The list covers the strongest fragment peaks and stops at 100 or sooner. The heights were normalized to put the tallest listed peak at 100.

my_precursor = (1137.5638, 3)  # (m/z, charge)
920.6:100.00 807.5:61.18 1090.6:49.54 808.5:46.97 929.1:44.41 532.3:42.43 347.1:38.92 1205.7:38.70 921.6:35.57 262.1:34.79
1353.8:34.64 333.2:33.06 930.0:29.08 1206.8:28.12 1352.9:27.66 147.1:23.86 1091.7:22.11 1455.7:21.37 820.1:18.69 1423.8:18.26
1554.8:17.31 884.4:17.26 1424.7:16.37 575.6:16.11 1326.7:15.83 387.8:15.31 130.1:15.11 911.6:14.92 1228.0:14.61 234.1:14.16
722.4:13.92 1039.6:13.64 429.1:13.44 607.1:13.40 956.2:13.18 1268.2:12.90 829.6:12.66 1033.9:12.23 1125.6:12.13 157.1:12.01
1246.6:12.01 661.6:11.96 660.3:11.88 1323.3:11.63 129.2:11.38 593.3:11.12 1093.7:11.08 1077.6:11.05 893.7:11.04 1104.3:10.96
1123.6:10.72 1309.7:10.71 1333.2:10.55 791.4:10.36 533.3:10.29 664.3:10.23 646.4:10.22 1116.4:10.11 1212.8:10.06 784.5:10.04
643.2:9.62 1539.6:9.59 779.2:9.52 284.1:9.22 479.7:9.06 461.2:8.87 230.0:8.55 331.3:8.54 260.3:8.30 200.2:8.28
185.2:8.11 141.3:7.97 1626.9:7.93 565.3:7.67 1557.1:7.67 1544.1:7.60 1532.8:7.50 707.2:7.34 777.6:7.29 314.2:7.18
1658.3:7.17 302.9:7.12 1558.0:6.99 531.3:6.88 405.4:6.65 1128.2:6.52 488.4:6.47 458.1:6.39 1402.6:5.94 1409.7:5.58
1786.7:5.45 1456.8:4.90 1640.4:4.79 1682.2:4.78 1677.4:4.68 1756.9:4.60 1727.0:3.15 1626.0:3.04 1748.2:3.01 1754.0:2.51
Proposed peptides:
  NFAFLEFRSVDETTQAMAFDGIIFQGQSLK - 99%
Modified residues: none | Elemental formula: C155H232N38O47S | Precursor mass error: +1.3 ppm | Matched intensity: 54% | Source protein: Splicing factor U2AF 65 kDa subunit (U2af2, P26369) | Position in protein: 196-225 | Order not shown by the fragments: N1-F2, F4-L5, F7-D11, A18-F19, G21-I22, G26-Q27
Marked peaks: 920.6 (y8), 807.5 (y7), 1090.6 (y10), 929.1 (b16++), 532.3 (y5), 347.1 (y3), 1205.7 (y11), 921.6 (y8 13C), 262.1 (b2), 333.2 (b3), 1206.8 (y11 13C), 147.1 (y1), 1091.7 (y10 13C), 1455.7 (b12), 1423.8 (y13), 1554.8 (y14), 884.4 (b15-H2O++), 1424.7 (y13 13C), 1326.7 (b11), 130.1 (y1-NH3), 234.1 (a2), 722.4 (b6), 829.6 (b14++), 660.3 (y6), 129.2 (y1-H2O), 593.3 (b5), 893.7 (b15++), 1309.7 (b11-NH3), 533.3 (y5 13C), 779.2 (b13++), 260.3 (y2), 565.3 (a5), 1532.8 (b27++), 1409.7 (y25++), 1456.8 (b12 13C), 1626.0 (y15), 1754.0 (y16)

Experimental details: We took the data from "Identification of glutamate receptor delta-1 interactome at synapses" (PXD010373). The sample was taken from Mus musculus. Sample details: strain: Swiss; material: brain synaptic membrane fraction; time: postnatal day 15; extract: immunoprecipitation, on-bead tryptic digest. For digestion, trypsin was used. Recorded with HCD fragmentation (instrument: Orbitrap Fusion Lumos). Fragment tolerance: 0.5 m/z.